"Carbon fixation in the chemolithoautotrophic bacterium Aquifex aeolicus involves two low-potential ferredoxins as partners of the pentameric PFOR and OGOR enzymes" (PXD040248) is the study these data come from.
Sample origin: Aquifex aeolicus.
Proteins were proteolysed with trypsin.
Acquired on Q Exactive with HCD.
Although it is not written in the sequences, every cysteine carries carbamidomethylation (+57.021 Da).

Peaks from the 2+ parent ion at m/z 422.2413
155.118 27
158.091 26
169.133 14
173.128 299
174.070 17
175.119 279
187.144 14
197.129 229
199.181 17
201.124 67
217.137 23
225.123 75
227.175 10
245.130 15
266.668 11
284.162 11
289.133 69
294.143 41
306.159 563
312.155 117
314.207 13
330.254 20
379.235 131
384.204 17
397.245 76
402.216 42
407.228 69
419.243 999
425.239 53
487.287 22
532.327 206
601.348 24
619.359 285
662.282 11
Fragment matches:
y1-NH3 158.091
internal LS-CO 173.128
y1 175.119
a2 197.129
internal LL-CO 199.181
internal LS 201.124
internal LM-CO 217.137
b2 225.123
internal LL 227.175
internal LM 245.130
y4(2+) 266.668
a3 284.162
y2-NH3 289.133
b3-H2O 294.143
y2 306.159
b3 312.155
internal LSL 314.207
a4 397.245
y3-NH3 402.216
b4-H2O 407.228
y3 419.243
b4 425.239
y4 532.327
y5-H2O 601.348
y5 619.359
Rank 1: (pyro)-QLSLLMR (confidence 99%)
Modifications: cyclisation to pyroglutamate on the N-terminus | Chemical formula: C37H66N10O10S | Mass error: -0.4 ppm | Matched intensity: 93% | Backbone bonds with an ion: 5 of 6 | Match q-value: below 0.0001 | Species: Aquifex aeolicus | Observed mass: 842.468 Da